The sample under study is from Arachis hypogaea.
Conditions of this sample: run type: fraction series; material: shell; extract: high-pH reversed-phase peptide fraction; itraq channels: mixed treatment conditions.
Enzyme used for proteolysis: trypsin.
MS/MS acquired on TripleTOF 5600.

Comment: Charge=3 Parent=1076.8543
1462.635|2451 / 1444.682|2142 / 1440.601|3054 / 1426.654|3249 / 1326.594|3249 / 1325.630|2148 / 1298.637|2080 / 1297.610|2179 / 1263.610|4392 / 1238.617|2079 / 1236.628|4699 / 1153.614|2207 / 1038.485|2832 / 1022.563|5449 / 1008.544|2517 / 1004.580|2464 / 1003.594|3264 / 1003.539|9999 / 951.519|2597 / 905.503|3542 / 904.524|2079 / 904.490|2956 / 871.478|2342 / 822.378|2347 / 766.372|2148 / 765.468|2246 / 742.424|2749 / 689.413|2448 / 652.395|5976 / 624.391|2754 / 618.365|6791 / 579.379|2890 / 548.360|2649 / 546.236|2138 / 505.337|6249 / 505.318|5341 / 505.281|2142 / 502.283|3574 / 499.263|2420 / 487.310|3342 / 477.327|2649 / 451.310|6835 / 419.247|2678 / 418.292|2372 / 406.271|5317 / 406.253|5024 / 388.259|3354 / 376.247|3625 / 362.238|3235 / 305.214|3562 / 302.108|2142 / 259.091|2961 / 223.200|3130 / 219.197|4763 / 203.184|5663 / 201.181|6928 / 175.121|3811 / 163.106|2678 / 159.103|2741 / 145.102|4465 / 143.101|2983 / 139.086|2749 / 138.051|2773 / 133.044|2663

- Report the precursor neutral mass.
  Computed: 3227.541 Da. Method: (m/z − 1.00728) × 3.

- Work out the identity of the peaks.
  y1 (451.31), b2 (505.34), b3 (652.40), b7 (1022.56), b1 (406.25), whole tag (305.21), b2-H2O (487.31), y8-H2O (1426.65), y2 (579.38), a3 (624.39), imm. C(cam) (133.04), a2 (477.33), y5 (1008.54), b7-H2O (1004.58), y4 (871.48), b4 (765.47), y7 (1297.61), y8 (1444.68)

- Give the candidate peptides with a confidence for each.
  (itraq8)-TVFLGEAC(cam)DELGGMFC(cam)EHEYQK(itraq8) (prob. 99%)

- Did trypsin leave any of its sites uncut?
  No, none.

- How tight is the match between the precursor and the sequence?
  +6.9 ppm, based on a calculated m/z of 1076.8468.